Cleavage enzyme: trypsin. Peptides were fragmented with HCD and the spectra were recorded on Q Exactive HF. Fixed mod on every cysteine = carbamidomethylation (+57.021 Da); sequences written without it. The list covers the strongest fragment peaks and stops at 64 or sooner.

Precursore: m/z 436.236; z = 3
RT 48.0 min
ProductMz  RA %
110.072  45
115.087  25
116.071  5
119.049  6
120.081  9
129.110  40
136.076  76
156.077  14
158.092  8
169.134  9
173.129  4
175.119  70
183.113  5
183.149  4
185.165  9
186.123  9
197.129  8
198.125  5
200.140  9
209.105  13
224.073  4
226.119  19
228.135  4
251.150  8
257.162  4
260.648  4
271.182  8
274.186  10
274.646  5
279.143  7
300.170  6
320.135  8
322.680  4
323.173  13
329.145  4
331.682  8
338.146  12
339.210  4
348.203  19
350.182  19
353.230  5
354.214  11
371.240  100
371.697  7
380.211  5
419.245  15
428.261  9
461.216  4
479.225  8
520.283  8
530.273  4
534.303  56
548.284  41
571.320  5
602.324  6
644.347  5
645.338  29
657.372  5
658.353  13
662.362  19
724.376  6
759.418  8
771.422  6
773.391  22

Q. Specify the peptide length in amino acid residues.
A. A total of 11 residues.

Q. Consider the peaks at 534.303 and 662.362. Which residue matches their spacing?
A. The two peaks differ by 128.059; this matches glutamine (Q), residue mass 128.059.

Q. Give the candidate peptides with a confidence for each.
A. PIHAEPQYPVR
P(correct): 99%
Alternatives: n/a

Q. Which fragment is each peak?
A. 175.119 = y1, 274.186 = y2, 371.240 = y3, 186.123 = y3++, 534.303 = y4, 662.362 = y5, 331.682 = y5++, 759.418 = y6, 380.211 = y6++, 348.203 = b3, 419.245 = b4, 548.284 = b5, 274.646 = b5++, 645.338 = b6, 323.173 = b6++, 773.391 = b7, 158.092 = y1-NH3, 257.162 = y2-NH3, 353.230 = y3-H2O, 354.214 = y3-NH3, 371.697 = y6-NH3++, 530.273 = b5-H2O, 183.149 = a2, 169.134 = internal PV-CO, 197.129 = internal PV, 198.125 = internal PQ-CO, 209.105 = internal HA, 226.119 = internal PQ, 251.150 = internal IH, 320.135 = internal HAE-H2O, 338.146 = internal HAE, 110.072 = Imm-H, 136.076 = Imm-Y

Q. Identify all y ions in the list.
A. y1, y2, y3, y4, y5 and y6.

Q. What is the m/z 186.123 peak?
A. Peak at m/z 186.123, assigned y3++: the last 3 residues (PVR), charge 2+.

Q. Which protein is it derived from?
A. Cadherin-2 (CDH2, P19022), residues 813 to 823.